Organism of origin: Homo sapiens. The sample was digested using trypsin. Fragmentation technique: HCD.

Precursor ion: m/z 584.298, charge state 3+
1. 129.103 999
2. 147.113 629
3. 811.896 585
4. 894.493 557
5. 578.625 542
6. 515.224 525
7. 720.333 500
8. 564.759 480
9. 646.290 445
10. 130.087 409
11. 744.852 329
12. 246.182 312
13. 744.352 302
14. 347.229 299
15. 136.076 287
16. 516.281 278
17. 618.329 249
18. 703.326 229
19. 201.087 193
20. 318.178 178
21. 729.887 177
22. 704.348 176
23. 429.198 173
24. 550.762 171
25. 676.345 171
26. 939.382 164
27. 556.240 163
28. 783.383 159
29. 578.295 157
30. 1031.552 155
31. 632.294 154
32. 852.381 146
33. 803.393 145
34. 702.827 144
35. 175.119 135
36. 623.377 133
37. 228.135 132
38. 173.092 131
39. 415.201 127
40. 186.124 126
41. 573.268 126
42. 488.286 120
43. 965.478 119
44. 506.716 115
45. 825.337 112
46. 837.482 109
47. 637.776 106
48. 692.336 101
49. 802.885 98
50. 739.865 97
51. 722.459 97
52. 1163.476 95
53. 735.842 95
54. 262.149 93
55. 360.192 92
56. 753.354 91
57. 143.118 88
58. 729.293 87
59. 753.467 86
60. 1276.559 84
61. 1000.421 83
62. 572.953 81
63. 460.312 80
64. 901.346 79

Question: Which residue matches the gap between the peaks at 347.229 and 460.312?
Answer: gap=113.083; residue=leucine or isoleucine (L/I); residue mass=113.084

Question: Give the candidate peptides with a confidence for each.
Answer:
#1 KGSAGDGFHGDVYLTVK, 99%

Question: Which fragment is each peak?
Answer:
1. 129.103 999 y(1)-H2O
2. 147.113 629 y(1)
3. 811.896 585 y(16)++
4. 894.493 557 y(8)
5. 578.625 542 precursor-NH3+++
6. 515.224 525 b(11)++
7. 720.333 500 b(8)
8. 564.759 480 b(12)++
9. 646.290 445 b(13)++
10. 130.087 409 y(1)-NH3
11. 744.852 329 b(15)-NH3++
12. 246.182 312 y(2)
13. 744.352 302 b(15)-H2O++
14. 347.229 299 y(3)
15. 136.076 287 immonium Y
16. 516.281 278 y(9)++
17. 618.329 249 y(11)++
18. 703.326 229 b(14)++ M+1
19. 201.087 193 unassigned
20. 318.178 178 unassigned
21. 729.887 177 unassigned
22. 704.348 176 y(13)++
23. 429.198 173 b(9)++
24. 550.762 171 unassigned
25. 676.345 171 unassigned
26. 939.382 164 unassigned
27. 556.240 163 b(7)-NH3
28. 783.383 159 y(15)++
29. 578.295 157 precursor-H2O+++
30. 1031.552 155 y(9)
31. 632.294 154 unassigned
32. 852.381 146 unassigned
33. 803.393 145 y(16)-NH3++
34. 702.827 144 b(14)++
35. 175.119 135 unassigned
36. 623.377 133 y(5)
37. 228.135 132 unassigned
38. 173.092 131 unassigned
39. 415.201 127 unassigned
40. 186.124 126 b(2)
41. 573.268 126 b(7)
42. 488.286 120 unassigned
43. 965.478 119 unassigned
44. 506.716 115 b(11)-NH3++
45. 825.337 112 unassigned
46. 837.482 109 y(7)
47. 637.776 106 b(13)-NH3++
48. 692.336 101 a(8)
49. 802.885 98 b(16)++
50. 739.865 97 y(14)++
51. 722.459 97 unassigned
52. 1163.476 95 unassigned
53. 735.842 95 unassigned
54. 262.149 93 unassigned
55. 360.192 92 unassigned
56. 753.354 91 b(15)++
57. 143.118 88 unassigned
58. 729.293 87 unassigned
59. 753.467 86 unassigned
60. 1276.559 84 unassigned
61. 1000.421 83 unassigned
62. 572.953 81 unassigned
63. 460.312 80 y(4)
64. 901.346 79 unassigned

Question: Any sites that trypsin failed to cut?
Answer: 1 left uncut: after K1.

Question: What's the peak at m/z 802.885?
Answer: m/z 802.885, ion b(16)++, the first 16 residues (KGSAGDGFHGDVYLTV), charge 2+.

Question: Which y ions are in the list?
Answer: y1, y2, y3, y4, y5, y7, y8, y9, y11, y13, y14, y15 and y16.